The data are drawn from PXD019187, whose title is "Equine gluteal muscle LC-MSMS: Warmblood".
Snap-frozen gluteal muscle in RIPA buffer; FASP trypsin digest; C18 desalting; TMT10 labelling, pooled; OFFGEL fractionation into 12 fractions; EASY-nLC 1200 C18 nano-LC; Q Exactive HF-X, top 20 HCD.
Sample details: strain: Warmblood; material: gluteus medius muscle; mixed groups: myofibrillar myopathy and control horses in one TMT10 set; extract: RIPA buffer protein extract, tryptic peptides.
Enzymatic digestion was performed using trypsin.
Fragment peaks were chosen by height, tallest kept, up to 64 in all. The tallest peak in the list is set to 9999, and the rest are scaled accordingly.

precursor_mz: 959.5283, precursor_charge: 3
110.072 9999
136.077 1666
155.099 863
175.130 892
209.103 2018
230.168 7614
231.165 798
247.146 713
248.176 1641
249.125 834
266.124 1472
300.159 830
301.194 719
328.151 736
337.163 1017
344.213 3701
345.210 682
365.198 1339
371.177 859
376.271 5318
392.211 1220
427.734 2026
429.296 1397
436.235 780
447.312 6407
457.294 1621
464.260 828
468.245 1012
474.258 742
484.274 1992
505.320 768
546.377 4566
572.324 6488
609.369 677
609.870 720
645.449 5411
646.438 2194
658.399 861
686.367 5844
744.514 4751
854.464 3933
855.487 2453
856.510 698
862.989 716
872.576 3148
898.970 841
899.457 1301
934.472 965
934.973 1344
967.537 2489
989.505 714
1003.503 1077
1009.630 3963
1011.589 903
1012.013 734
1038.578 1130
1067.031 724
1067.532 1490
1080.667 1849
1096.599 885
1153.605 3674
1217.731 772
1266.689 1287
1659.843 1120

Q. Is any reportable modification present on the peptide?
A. Yes. To report: a TMT 6/10/11-plex tag on the N-terminus and a TMT 6/10/11-plex tag on K22.

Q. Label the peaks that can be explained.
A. 110.072 is imm H, 230.168 is intact tag, 572.324 is b3, 447.312 is y2, 686.367 is b4, 645.449 is y4, 376.271 is y1, 744.514 is y5, 546.377 is y3, 1009.630 is y7, 854.464 is b6, 344.213 is b1, 1153.605 is b9, 872.576 is y6, 967.537 is b7, 209.103 is int HA, 1080.667 is y8, 136.077 is imm Y, 457.294 is b2, 1067.532 is b17++ M+1, 266.124 is int HQ, 934.973 is b15++ M+1, 1266.689 is b10, 1038.578 is b8, 1659.843 is b13, 337.163 is int AHQ, 468.245 is int PAIAD, 934.472 is b15++, 464.260 is int HQVV, 1217.731 is y9, 505.320 is y7++, 1067.031 is b17++, 609.870 is y9++ M+1, 609.369 is y9++

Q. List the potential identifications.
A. (tmt)-NIDNPAIADIYTEHAHQVVVAK(tmt)
Match confidence: 99%

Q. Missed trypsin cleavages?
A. There are none.

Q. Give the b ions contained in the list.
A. b1, b2, b3, b4, b6, b7, b8, b9, b10, b13, b15 and b17.

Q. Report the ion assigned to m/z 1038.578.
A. For m/z 1038.578, the assignment is b8: the first 8 residues (NIDNPAIA), charge 1+.

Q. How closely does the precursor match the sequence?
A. Using the theoretical m/z of 959.5272, one obtains an error of +1.1 ppm.